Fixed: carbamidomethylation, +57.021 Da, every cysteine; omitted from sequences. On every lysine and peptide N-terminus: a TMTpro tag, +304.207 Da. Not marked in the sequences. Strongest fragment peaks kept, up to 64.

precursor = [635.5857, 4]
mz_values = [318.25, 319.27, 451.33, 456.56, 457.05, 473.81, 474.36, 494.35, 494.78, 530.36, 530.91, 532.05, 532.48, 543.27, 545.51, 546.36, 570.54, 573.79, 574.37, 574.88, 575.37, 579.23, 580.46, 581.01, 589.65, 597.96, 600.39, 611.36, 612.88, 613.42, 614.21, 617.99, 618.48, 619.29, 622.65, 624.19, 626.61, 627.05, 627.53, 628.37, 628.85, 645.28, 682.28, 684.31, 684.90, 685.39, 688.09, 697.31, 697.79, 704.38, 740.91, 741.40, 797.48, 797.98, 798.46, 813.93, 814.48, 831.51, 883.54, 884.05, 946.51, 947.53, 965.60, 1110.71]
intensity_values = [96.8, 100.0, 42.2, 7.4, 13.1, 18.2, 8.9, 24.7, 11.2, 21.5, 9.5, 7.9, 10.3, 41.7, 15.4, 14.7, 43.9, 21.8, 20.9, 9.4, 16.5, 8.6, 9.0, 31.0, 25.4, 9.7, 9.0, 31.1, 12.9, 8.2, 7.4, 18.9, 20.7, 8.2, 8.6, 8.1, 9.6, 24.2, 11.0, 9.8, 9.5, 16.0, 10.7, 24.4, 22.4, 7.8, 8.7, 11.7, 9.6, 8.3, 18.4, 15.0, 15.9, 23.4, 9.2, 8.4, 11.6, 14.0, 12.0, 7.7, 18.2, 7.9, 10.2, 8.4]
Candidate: DGQVHLFEHILN(+0.98)GYCK
Reliability: firm, 98%
Lower-ranked matches: none
Elemental formula: C102[13C]14H177N25[15N]4O32S
Mass error: -1.9 ppm
Matched intensity: 23%
Neutral mass: 2538.314 Da
Ion assignments: {"570.54": "b(12)^3", "451.33": "y(1)", "611.36": "y(2)", "684.31": "b(9)^2", "740.91": "b(10)^2", "946.51": "y(5)", "797.48": "b(11)^2", "831.51": "y(4)", "612.88": "y(12)^3", "883.54": "b(13)^2", "704.38": "b(4)", "947.53": "y(5)+i", "456.56": "b(9)^3"}

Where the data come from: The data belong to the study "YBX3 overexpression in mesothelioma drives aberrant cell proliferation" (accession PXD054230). Sample origin: Homo sapiens. Recorded for this sample: material: cultured cells; extract: OOPS interface (RNA-bound proteins); mixed conditions: mesothelioma patient-derived cell lines 7T, 8T, 13T and healthy primary control cells. Proteins were digested with trypsin. Instrument and fragmentation method: Orbitrap Fusion Lumos, CID. MS2 resolution: low (0.5 m/z tolerance).